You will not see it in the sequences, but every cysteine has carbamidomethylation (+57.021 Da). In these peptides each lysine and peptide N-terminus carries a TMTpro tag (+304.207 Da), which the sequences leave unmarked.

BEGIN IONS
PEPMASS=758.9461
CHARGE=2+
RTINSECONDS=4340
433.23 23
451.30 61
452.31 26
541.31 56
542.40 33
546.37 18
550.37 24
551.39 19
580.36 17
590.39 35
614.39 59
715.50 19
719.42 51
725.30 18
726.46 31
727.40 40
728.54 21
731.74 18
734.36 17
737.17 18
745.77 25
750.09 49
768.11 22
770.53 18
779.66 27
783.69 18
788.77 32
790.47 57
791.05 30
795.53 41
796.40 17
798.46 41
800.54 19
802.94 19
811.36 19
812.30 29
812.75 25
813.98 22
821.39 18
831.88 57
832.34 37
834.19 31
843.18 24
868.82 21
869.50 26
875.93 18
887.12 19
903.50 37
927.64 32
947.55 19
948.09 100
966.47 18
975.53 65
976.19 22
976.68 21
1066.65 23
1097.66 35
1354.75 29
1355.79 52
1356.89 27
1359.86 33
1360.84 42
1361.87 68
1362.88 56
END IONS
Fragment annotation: y_1-H2O 433.23, y_1 451.30, b_3 590.39, y_2 614.39, b_4 719.42, y_3 727.40, y_3 M+1 728.54, p-H2O 2+ 750.09, b_5 790.47, y_4 798.46, b_6 903.50, y_5 927.64, b_7 1066.65, y_7 1097.66
Possible sequences: {"DAVEALYK": "99%"}
Molecular formula: C57[13C]14H115N11[15N]4O20
Theoretical neutral mass: 1515.8794 Da
Intensity explained: 28%
Cleavages seen: 6 of 7
Protein match: Peptidase M14 domain-containing protein (EGK_14137, A0A8J8XWF2)
Protein's organism: Macaca mulatta
Neutral mass: 1515.878 Da

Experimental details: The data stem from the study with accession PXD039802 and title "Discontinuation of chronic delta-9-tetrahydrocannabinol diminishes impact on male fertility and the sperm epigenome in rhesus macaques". The sample was taken from Macaca mulatta. Sample conditions: run type: fraction series; material: seminal fluid; mixed conditions: pre-THC, moderate THC, heavy THC and post-discontinuation samples plus pooled reference. The peptides come from proteins digested with trypsin. Spectra from Orbitrap Fusion. Fragment m/z values are accurate only to about 0.5.